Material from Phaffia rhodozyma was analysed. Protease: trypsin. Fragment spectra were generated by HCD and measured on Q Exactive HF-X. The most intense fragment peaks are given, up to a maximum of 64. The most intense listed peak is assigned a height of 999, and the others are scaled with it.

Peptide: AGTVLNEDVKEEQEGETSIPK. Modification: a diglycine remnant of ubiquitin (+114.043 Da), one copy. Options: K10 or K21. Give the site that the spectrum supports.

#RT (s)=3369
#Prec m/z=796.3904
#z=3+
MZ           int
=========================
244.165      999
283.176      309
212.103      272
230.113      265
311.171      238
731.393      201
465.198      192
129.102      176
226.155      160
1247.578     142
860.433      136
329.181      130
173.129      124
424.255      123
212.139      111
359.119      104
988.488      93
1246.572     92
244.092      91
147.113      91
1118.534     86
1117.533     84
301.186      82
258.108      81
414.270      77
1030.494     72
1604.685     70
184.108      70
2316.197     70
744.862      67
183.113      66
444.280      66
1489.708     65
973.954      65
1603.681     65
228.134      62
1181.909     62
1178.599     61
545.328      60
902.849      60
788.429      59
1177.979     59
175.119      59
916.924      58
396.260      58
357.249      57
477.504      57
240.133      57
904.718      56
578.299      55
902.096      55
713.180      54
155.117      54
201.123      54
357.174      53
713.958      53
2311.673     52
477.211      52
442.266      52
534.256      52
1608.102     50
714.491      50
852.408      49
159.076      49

Ion evidence (y2 at 244.165, y7 at 731.393 and y8 at 860.433) fits K10, not K21. Site = K10; peptide = AGTVLNEDVK[GG]EEQEGETSIPK.

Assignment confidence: 0.99
Peak labels: 244.165 y2; 212.103 b3-H2O; 230.113 b3; 311.171 b4-H2O; 731.393 y7; 129.102 y1-H2O; 226.155 y2-H2O; 860.433 y8; 329.181 b4; 173.129 internal TV-CO; 424.255 b5-H2O; 359.119 internal NED; 988.488 y9; 1246.572 y11; 244.092 internal NE; 147.113 y1; 1118.534 y10 13C; 1117.533 y10; 301.186 a4; 258.108 internal EQ; 414.270 a5; 744.862 y12^2+; 183.113 internal TV-H2O; 444.280 y4; 228.134 internal LN; 545.328 y5; 357.249 y3; 201.123 internal TV; 357.174 internal LNE; 442.266 b5; 159.076 internal GT